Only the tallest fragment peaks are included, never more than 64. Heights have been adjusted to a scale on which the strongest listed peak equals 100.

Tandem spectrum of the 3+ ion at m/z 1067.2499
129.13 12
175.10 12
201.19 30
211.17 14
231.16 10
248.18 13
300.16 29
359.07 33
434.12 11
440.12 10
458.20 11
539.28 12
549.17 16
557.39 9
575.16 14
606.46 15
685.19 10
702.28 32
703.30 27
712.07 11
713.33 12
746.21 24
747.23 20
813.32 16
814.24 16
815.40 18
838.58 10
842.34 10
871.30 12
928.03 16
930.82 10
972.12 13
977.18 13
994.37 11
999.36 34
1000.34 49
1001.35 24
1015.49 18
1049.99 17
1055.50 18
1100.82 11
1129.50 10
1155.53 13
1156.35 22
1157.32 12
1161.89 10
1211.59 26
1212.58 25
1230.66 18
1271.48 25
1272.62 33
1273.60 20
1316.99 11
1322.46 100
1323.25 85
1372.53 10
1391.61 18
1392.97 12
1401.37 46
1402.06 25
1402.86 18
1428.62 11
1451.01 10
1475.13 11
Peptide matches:
#1 SLVVGTPSPTLSRPLSPLSVPTAGNSPLDSPR (prob. 90%)
Mass error: +0.9 ppm | Matched intensity: 32% | Protein match: Microtubule-associated serine/threonine-protein kinase 3 (Mast3, Q3U214) | Taxon: Mus musculus
Annotated peaks: 175.10 is y1 | 201.19 is b2 | 300.16 is b3 | 359.07 is y3 | 539.28 is b6-H2O | 557.39 is b6 | 606.46 is y12(2+) | 838.58 is b9 | 1129.50 is b23(2+) | 1211.59 is y12 | 1212.58 is y12 isotope | 1230.66 is y24(2+) | 1322.46 is y26(2+) | 1372.53 is y27(2+) | 1392.97 is b14 or y28-NH3(2+) | 1401.37 is y28(2+) | 1451.01 is y29(2+)

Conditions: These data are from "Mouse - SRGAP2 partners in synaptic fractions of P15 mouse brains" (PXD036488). The sample comes from Mus musculus. Conditions of this sample: strain: Swiss; material: brain synaptic membrane fraction; time: postnatal day 15; extract: co-immunoprecipitation, on-bead tryptic digest. Digestion was done with trypsin. The fragmentation method was HCD, and the measurements were made on Orbitrap Fusion. Fragment masses are of low resolution, good to about 0.5 m/z.